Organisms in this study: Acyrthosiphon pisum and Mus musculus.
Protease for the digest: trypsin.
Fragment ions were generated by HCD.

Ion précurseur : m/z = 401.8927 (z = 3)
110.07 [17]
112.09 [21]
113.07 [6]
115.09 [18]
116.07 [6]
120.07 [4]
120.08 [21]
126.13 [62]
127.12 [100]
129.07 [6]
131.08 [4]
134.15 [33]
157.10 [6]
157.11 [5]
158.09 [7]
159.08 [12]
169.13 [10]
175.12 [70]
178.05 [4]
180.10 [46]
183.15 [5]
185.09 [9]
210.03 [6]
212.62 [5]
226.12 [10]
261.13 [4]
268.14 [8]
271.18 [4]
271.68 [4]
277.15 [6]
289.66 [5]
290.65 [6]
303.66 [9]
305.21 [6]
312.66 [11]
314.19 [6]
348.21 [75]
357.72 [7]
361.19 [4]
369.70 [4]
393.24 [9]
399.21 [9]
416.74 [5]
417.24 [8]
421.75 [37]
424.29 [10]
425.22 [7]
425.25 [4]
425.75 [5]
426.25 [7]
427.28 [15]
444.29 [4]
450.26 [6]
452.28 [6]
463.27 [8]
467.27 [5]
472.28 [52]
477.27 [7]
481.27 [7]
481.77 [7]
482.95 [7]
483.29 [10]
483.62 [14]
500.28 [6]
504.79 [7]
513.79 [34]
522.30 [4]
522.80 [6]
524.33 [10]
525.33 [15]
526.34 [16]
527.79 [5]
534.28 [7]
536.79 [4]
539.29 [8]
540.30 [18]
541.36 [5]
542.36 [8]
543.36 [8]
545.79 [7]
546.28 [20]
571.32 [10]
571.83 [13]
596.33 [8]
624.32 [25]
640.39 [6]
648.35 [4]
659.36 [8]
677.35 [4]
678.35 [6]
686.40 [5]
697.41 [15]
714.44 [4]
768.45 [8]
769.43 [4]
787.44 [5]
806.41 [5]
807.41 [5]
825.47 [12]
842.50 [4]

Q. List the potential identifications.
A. LM[Oxidation]TGAGNVLRR 99%

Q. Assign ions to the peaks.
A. [(175.12, "y1"), (714.44, "y6"), (357.72, "y6^2"), (393.24, "y7^2"), (842.50, "y8"), (421.75, "y8^2"), (472.28, "y9^2"), (545.79, "y10^2"), (261.13, "b2"), (157.11, "y1-H2O"), (158.09, "y1-NH3"), (314.19, "y2-NH3"), (427.28, "y3-NH3"), (640.39, "y5-NH3"), (697.41, "y6-NH3"), (768.45, "y7-NH3"), (825.47, "y8-NH3"), (463.27, "y9-H2O^2"), (513.79, "y10-CH4SO^2"), (536.79, "y10-H2O^2"), (112.09, "imm. R-NH3")]
Another precursor seems to contribute: RASHTAPQVLFSHR (4+), giving y3 399.21, y4 546.28, b6 624.32, y5 659.36